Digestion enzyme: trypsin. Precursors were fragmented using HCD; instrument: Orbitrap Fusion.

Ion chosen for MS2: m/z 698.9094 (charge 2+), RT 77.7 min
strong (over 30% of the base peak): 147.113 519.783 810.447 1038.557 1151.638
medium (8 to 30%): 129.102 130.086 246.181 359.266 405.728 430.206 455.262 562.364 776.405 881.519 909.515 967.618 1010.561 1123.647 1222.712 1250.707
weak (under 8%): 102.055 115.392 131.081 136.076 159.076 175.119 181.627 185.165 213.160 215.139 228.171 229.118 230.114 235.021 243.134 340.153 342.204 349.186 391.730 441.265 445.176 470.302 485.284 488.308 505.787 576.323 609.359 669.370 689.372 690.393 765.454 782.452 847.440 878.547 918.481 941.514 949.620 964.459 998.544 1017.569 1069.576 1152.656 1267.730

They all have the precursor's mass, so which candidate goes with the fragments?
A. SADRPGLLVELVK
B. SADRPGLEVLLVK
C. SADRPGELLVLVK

SADRPGLLVELVK, labeled A. Matched ions (b and y): 18 for A, 13 for B and 12 for C.

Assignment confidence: very strong, 99%
Identified fragments:
y1+	147.113
y2+	246.181
y3+	359.266
y4+	488.308
y9+	967.618
y10++	562.364
b2+	159.076
b4+	430.206
b7++	349.186
b8+	810.447
b8++	405.728
b9+	909.515
b9++	455.262
b10+	1038.557
b10++	519.783
b11+	1151.638
b11++	576.323
b12+	1250.707
y1-H2O+	129.102
y1-NH3+	130.086
y2-H2O+	228.171
y4-H2O+	470.302
a2+	131.081
a8+	782.452
a9+	881.519
a10+	1010.561
a11+	1123.647
a12+	1222.712
parent-NH3++	690.393
internal LV-CO	185.165
internal LV	213.160
internal EL-CO	215.139
internal VE	229.118
internal EL	243.134
internal LVE	342.204
internal PGLLVE	609.359
imm. E	102.055